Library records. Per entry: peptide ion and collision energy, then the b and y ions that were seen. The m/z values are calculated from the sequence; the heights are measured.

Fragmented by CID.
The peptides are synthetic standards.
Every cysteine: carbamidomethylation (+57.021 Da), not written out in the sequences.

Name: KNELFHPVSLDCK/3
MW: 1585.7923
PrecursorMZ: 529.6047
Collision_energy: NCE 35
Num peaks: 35
154.08 1 y2++
211.59 4 y3++
243.14 16 b4++
243.15 16 b2+
268.13 7 y4++
307.14 590 y2+
311.65 3 y5++
316.67 9 b5++
361.18 2 y6++
372.19 23 b3+
385.20 86 b6++
409.71 395 y7++
422.17 16 y3+
478.24 36 y8++
483.26 100 b8++
485.27 39 b4+
535.25 9 y4+
551.77 16 y9++
583.32 11 b10++
608.31 29 y10++
622.29 210 y5+
632.34 293 b5+
640.84 999 b11++
672.83 115 y11++
721.35 88 y6+
729.86 561 y12++
769.40 312 b6+
818.41 190 y7+
866.45 3 b7+
955.47 17 y8+
965.52 8 b8+
1102.54 8 y9+
1165.64 3 b10+
1215.62 2 y10+
1280.66 1 b11+

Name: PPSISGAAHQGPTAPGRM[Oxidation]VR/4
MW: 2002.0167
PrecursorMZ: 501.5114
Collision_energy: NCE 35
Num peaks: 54
175.12 20 y1+
193.11 1 y4+++
195.11 38 b2+
211.12 2 y3++
212.12 4 y5+++
244.47 5 y6+++
268.15 1 y7+++
274.19 12 y2+
282.14 15 b3+
289.17 3 y4++
317.68 5 y5++
334.18 34 y9+++
353.19 6 y10+++
366.20 51 y6++
395.88 110 y11+++
401.72 30 y7++
409.71 312 b9++
421.22 12 y3+
441.56 261 y12+++
465.24 61 y13+++
473.74 376 b10++
482.26 46 b5+
488.92 62 y14+++
502.25 1 b11++
507.93 47 y15+++
528.27 13 b17+++
529.28 999 y10++
536.94 295 y16+++
539.28 14 b6+
550.78 7 b12++
574.63 154 y17+++
577.29 33 b18+++
577.32 33 y4+
593.31 480 y11++
601.30 37 b13++
610.31 66 b19+++
610.32 66 b7+
634.35 9 y5+
636.00 964 y19+++
636.82 405 b14++
661.84 121 y12++
681.36 226 b8+
685.35 3 b15++
697.36 67 y13++
731.40 4 y6+
732.88 38 y14++
761.39 95 y15++
802.44 6 y7+
804.90 187 y16++
818.42 124 b9+
865.43 3 b18++
904.96 35 y18++
946.47 2 b10+
1003.50 2 b11+

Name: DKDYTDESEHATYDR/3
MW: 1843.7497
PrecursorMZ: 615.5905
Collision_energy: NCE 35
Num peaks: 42
175.12 11 y1+
180.08 2 b3++
227.11 21 y3++
244.13 49 b2+
290.15 10 y2+
312.14 1 b5++
313.15 5 y5++
359.16 61 b3+
381.68 113 y6++
434.17 3 b7++
446.20 12 y7++
453.21 40 y3+
477.69 15 b8++
489.72 87 y8++
522.22 34 b4+
542.21 14 b9++
554.24 348 y9++
554.26 348 y4+
611.75 3 y10++
623.27 15 b5+
625.29 142 y5+
646.26 49 b11++
662.28 197 y11++
696.78 16 b12++
738.29 89 b6+
743.81 442 y12++
762.35 73 y6+
778.31 23 b13++
801.32 999 y13++
835.83 178 b14++
865.37 8 y14++
867.34 26 b7+
891.40 16 y7+
954.37 13 b8+
978.43 28 y8+
1083.41 49 b9+
1107.47 6 y9+
1220.47 1 b10+
1222.50 5 y10+
1291.51 1 b11+
1323.54 5 y11+
1392.56 1 b12+

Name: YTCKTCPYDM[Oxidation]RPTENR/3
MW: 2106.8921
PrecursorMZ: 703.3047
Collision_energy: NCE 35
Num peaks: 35
260.13 6 y4++
265.12 16 b2+
277.13 2 b4++
289.16 204 y2+
418.20 11 y3+
425.15 56 b3+
456.19 6 b7++
460.22 999 y7++
517.74 30 y8++
519.25 34 y4+
553.24 66 b4+
595.24 64 b9++
599.27 45 y9++
616.30 235 y5+
647.80 204 y10++
654.29 141 b5+
668.75 83 b10++
727.81 300 y11++
746.80 197 b11++
772.41 9 y6+
778.34 796 y12++
814.32 61 b6+
842.38 263 y13++
910.38 278 b14++
911.38 60 b7+
919.44 81 y7+
922.40 309 y14++
967.40 65 b15++
972.92 34 y15++
1034.47 15 y8+
1074.44 15 b8+
1189.47 320 b9+
1197.53 5 y9+
1336.50 10 b10+
1492.60 4 b11+

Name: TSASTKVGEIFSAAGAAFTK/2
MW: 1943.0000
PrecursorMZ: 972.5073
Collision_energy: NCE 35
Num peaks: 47
347.16 21 b4+
395.23 85 y3+
448.20 24 b5+
466.27 73 y4+
485.75 5 y10++
537.30 35 y5+
542.30 8 y11++
561.30 5 b11++
576.30 94 b6+
594.32 116 y6+
635.33 6 y13++
640.33 24 b13++
665.36 119 y7+
675.37 303 b7+
704.36 23 b15++
732.39 71 b8+
736.40 102 y8+
739.88 18 b16++
748.91 75 y15++
775.40 40 b17++
799.43 63 y16++
823.43 221 y9+
842.95 124 y17++
848.93 11 b18++
861.43 116 b9+
878.47 89 y18++
899.45 42 b19++
921.98 21 y19++
970.50 1 y10+
974.52 9 b10+
1083.58 259 y11+
1121.58 92 b11+
1208.62 49 b12+
1212.63 139 y12+
1269.65 999 y13+
1279.65 66 b13+
1350.69 129 b14+
1368.72 580 y14+
1407.71 13 b15+
1478.75 71 b16+
1496.81 98 y15+
1549.79 87 b17+
1597.86 31 y16+
1684.89 10 y17+
1696.85 54 b18+
1755.93 2 y18+
1797.90 19 b19+

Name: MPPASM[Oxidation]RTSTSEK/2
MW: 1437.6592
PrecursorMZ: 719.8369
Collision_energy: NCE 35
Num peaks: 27
229.10 38 b2+
276.16 16 y2+
326.15 26 b3+
326.66 26 y6++
363.19 21 y3+
397.19 20 b4+
464.24 50 y4+
521.75 23 y9++
538.75 48 b10++
551.27 49 y5+
557.26 9 y10++
582.26 27 b11++
605.79 528 y11++
646.78 166 b12++
652.31 41 y6+
654.32 999 y12++
787.36 34 b7+
808.42 8 y7+
888.41 24 b8+
955.45 32 y8+
975.44 42 b9+
1042.48 41 y9+
1076.49 60 b10+
1113.52 47 y10+
1210.57 496 y11+
1292.56 83 b12+
1307.63 29 y12+

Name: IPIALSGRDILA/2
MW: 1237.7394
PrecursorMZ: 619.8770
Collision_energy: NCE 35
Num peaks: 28
203.14 73 y2+
211.14 79 b2+
316.22 8 y3+
324.23 58 b3+
366.21 6 y7++
395.27 206 b4+
404.76 4 b8++
422.75 4 y8++
431.25 6 y4+
462.27 308 b9++
508.35 136 b5+
514.81 36 y10++
518.81 999 b10++
563.33 415 y11++
575.35 840 b11++
587.35 31 y5+
595.38 72 b6+
644.37 218 y6+
652.40 13 b7+
731.40 392 y7+
808.50 29 b8+
844.49 253 y8+
915.53 272 y9+
923.53 129 b9+
1028.61 123 y10+
1036.61 554 b10+
1125.66 47 y11+
1149.70 9 b11+